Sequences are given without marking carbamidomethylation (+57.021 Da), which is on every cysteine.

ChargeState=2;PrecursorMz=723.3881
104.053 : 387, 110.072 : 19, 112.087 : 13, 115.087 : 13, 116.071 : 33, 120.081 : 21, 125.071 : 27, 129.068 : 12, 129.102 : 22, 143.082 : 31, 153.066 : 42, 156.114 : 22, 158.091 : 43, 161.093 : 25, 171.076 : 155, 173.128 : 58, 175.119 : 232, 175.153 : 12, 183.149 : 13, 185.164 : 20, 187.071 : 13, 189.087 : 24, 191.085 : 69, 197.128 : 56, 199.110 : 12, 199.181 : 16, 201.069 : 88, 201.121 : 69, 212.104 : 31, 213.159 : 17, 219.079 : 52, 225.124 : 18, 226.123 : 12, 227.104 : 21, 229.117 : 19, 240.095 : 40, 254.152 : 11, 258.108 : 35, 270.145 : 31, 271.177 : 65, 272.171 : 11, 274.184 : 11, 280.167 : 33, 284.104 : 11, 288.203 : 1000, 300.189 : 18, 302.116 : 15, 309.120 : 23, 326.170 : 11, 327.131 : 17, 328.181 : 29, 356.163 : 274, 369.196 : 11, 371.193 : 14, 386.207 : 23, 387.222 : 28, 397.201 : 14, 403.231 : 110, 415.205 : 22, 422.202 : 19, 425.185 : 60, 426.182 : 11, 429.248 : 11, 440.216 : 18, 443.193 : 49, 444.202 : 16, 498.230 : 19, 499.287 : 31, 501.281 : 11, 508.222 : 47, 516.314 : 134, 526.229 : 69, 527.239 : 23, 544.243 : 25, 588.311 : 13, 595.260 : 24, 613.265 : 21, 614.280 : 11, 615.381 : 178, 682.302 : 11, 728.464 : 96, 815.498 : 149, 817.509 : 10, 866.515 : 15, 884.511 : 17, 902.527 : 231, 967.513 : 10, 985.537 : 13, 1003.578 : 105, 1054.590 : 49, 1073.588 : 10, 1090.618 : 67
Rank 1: [Gln->pyro-Glu]-QLMSTSSLVLDLR
Confidence: 0.99
Calculated mass: 1444.7596 Da
Error: +1.4 ppm
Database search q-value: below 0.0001
Precursor neutral mass: 1444.762 Da
Fragment matches: y1 (175.119), y2 (288.203), y3 (403.231), y4 (516.314), y5 (615.381), y6 (728.464), y7 (815.498), y8 (902.527), y9 (1003.578), y10 (1090.618), b2 (225.124), b3 (356.163), b4 (443.193), b5 (544.243), y1-NH3 (158.091), y2-NH3 (271.177), y3-NH3 (386.207), y4-NH3 (499.287), y8-H2O (884.511), y10-NH3 (1073.588), b4-H2O (425.185), b5-H2O (526.229), b6-H2O (613.265), a2 (197.128), internal ST-CO (161.093), internal ST-H2O (171.076), internal SL-CO (173.128), internal LV-CO (185.164), internal ST (189.087), internal MS-CO (191.085), internal MS-H2O (201.069), internal SL (201.121), internal LV (213.159), internal MS (219.079), internal LD (229.117), internal SSLV (387.222), imm M (104.053), imm R-NH3 (112.087)

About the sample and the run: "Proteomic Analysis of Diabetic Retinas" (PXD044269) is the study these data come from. Organism(s): Mus musculus. Sample details: strain: C57BL/6J; material: retina; extract: global proteome (no glycan enrichment). Cleavage enzyme: trypsin. Instrument and fragmentation method: LTQ Orbitrap Velos, HCD.